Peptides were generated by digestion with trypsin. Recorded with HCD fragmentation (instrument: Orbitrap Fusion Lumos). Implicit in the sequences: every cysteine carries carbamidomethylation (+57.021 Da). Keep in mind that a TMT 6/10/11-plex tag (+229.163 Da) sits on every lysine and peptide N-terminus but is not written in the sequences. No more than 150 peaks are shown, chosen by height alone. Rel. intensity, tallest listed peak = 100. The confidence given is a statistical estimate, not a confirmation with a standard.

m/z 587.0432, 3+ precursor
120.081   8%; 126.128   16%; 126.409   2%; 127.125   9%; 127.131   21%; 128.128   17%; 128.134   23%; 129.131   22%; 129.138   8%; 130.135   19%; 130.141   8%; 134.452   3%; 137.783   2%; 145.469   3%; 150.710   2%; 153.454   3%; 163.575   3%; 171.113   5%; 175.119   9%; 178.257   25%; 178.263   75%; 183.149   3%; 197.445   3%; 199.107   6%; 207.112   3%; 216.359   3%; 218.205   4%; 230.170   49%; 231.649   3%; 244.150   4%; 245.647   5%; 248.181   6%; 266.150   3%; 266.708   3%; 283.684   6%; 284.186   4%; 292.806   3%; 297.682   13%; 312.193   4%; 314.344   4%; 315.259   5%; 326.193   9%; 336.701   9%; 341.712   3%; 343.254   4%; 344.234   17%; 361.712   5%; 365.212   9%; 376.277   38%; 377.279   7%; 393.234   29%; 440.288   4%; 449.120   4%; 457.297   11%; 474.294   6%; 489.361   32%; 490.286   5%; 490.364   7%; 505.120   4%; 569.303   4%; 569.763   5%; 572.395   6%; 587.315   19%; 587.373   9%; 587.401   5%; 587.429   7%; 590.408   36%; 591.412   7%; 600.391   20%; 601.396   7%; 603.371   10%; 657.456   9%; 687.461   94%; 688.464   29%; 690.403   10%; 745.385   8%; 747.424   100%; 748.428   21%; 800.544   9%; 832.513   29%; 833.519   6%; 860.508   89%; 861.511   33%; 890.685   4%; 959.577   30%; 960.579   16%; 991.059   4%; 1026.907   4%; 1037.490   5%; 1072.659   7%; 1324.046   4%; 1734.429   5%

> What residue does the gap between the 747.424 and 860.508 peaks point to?
The observed gap, 113.084, agrees with the residue mass of leucine or isoleucine (L/I), 113.084.

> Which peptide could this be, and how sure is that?
YPLSGLVLPTLK
Confidence in the match: almost certain

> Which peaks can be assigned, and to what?
- 126.128: tag reporter
- 127.125: tag reporter
- 127.131: tag reporter
- 128.128: tag reporter
- 128.134: tag reporter
- 129.131: tag reporter
- 129.138: tag reporter
- 130.135: tag reporter
- 130.141: tag reporter
- 171.113: internal-GL
- 199.107: internal-PT
- 230.170: intact tag
- 312.193: internal-LPT
- 344.234: y4 2+
- 376.277: y1
- 377.279: y1 iso1
- 393.234: b1
- 489.361: y2
- 490.286: b2
- 490.364: y2 iso1
- 572.395: y3-H2O
- 590.408: y3
- 591.412: y3 iso1
- 603.371: b3
- 687.461: y4
- 688.464: y4 iso1
- 690.403: b4
- 747.424: b5
- 748.428: b5 iso1
- 800.544: y5
- 832.513: a6
- 833.519: a6 iso1
- 860.508: b6
- 861.511: b6 iso1
- 959.577: b7
- 960.579: b7 iso1
- 1072.659: b8

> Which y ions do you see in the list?
y1, y2, y3, y4 and y5.

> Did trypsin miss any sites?
There are none.